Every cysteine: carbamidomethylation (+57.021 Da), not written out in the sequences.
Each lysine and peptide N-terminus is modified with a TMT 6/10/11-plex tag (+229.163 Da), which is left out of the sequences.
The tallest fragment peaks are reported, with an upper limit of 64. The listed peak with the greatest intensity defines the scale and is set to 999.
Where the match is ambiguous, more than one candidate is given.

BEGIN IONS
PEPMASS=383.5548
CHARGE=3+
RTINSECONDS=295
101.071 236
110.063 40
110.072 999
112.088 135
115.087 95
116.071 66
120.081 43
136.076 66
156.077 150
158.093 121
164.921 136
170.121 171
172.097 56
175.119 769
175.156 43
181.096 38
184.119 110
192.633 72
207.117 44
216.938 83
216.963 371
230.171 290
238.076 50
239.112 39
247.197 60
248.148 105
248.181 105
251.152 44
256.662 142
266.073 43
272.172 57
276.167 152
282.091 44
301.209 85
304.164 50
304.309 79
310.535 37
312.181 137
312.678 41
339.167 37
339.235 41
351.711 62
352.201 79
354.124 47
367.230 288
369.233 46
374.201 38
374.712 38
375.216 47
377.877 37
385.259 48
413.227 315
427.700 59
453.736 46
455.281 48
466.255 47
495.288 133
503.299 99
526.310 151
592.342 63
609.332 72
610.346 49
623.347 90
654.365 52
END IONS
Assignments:
ion	m/z
imm Q	101.07
imm H	110.07
imm R-NH3	112.09
y1-NH3	158.09
y1	175.12
b1 2+	184.12
y3 2+	207.12
cleaved tag	230.17
internal HT	239.11
b2 2+	248.15
internal IH	251.15
y2	276.17
b3 2+	312.18
a1	339.24
internal IHT	352.20
b1	367.23
parent-NH3 3+	377.88
y3	413.23
b2	495.29
y4	526.31
b3	623.35
y5	654.37
Assignment: HQQIHTR
Conf.: 99%
Not ruled out: none close
Modifications: only the fixed ones | Theoretical neutral mass: 1147.6413 Da | Backbone bonds with an ion: 6 of 6 | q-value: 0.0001 | Observed mass: 1147.643 Da

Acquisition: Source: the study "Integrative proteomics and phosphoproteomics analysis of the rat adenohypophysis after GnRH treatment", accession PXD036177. Organism(s): Rattus norvegicus. The sample: material: adenohypophysis; multiplexed conditions: negative control and GnRH (gonadorelin) treated. Cleaved with trypsin. Instrument and fragmentation method: Q Exactive HF, HCD.